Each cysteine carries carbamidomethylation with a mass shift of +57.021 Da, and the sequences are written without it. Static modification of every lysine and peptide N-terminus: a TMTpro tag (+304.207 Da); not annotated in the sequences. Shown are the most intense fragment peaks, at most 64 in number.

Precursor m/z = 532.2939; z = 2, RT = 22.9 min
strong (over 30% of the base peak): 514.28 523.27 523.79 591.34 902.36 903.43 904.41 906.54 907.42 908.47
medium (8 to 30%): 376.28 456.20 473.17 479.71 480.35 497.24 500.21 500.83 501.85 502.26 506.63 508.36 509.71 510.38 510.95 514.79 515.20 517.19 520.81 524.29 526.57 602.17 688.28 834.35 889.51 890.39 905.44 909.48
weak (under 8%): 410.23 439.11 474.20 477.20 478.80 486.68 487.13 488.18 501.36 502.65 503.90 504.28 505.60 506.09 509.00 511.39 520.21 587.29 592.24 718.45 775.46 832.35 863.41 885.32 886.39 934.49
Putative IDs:
1. ATNPSNR	99%
Elemental formula: C37[13C]7H75N13[15N]2O15
Calculated monoisotopic mass: 1062.5743 Da
Explained intensity: 22%
Source protein: ADP-ribosylation factor-binding protein GGA3 (GGA3, Q9NZ52)
Location: 16-22
Protein's organism: Homo sapiens
Neutral mass: 1062.573 Da
Order not shown by the fragments: A1-T2, P4-S5
Interpreted peaks: 473.17 -> y4; 587.29 -> y5; 477.20 -> b2; 591.34 -> b3; 775.46 -> b5; 889.51 -> b6; 456.20 -> y4-NH3; 376.28 -> b1 or y3; 688.28 -> y6 or b4; 523.27 -> parent-H2O++; 592.24 -> b3 iso1; 890.39 -> b6 iso1

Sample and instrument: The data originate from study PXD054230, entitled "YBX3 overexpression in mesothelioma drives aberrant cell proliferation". Sample from Homo sapiens. Sample conditions: material: cultured cells; mixed conditions: mesothelioma patient-derived cell lines 7T, 8T, 13T and healthy primary control cells. Protein cleavage by trypsin. How were the spectra acquired? On Orbitrap Fusion Lumos, using CID. Fragment m/z values are accurate only to about 0.5.